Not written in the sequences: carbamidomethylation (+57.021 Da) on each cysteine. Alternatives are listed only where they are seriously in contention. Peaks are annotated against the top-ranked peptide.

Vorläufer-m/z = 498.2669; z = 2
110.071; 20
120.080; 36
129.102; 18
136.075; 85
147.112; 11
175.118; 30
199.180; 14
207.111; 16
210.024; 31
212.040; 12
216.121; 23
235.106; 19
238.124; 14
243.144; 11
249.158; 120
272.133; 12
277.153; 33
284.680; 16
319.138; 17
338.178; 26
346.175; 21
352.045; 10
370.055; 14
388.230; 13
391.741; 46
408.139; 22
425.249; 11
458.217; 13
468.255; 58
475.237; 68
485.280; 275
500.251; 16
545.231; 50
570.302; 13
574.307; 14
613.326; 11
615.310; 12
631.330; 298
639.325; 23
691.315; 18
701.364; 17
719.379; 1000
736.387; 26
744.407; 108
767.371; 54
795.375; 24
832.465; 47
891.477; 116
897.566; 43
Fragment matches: 175.118: y(1) +R; 388.230: y(4) +VGG; 485.280: y(5) +P; 243.144: y(5)++; 719.379: y(7) +SF; 832.465: y(8) +I; 277.153: b(2) +YI; 272.133: y(3)-NH3; 468.255: y(5)-NH3; 701.364: y(7)-H2O; 346.175: b(3)-H2O; 249.158: a(2); 207.111: internal-SF-CO; 235.106: internal-SF; 120.080: Imm-F; 136.075: Imm-Y
Best match: YISFPVGGR - 99%
Modifications: none
Molecular formula: C47H70N12O12
Error: -4.4 ppm
Matched intensity: 60%
Cleavages seen: 5 of 8
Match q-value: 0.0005

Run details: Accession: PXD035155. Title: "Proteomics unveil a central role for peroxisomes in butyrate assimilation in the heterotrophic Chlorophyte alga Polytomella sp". The sample was taken from Polytomella sp. SAG 198.80. Experimental condition: strain: SAG 198.80; material: cells; medium: HAP medium with acetate (1 gC/L); time: exponential growth phase. Enzyme: trypsin. Data acquired on Q Exactive HF.